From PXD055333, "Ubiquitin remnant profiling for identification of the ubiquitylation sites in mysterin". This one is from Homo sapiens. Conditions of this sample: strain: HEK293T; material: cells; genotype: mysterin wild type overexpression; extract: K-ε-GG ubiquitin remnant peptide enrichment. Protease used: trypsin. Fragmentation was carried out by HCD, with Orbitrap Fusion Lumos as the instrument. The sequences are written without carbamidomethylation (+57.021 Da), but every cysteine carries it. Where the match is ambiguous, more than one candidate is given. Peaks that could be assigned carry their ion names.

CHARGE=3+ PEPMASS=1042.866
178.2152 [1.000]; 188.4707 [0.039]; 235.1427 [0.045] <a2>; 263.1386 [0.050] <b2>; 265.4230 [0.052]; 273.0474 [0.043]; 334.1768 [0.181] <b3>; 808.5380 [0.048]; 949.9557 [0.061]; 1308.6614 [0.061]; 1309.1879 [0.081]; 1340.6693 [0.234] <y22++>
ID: VYALPEDLVEVKPK[GG]M[Oxidation]VMTVFACLMGR (confidence 0.15); alternatively VYALPEDLVEVK[GG]PKMVM[Oxidation]TVFACLMGR (confidence 0.15); alternatively VYALPEDLVEVK[GG]PKM[Oxidation]VMTVFACLMGR (confidence 0.15); alternatively VYALPEDLVEVK[GG]PKMVMTVFACLM[Oxidation]GR (confidence 0.10); alternatively none of these (confidence 0.45)
The site of the modification is ambiguous.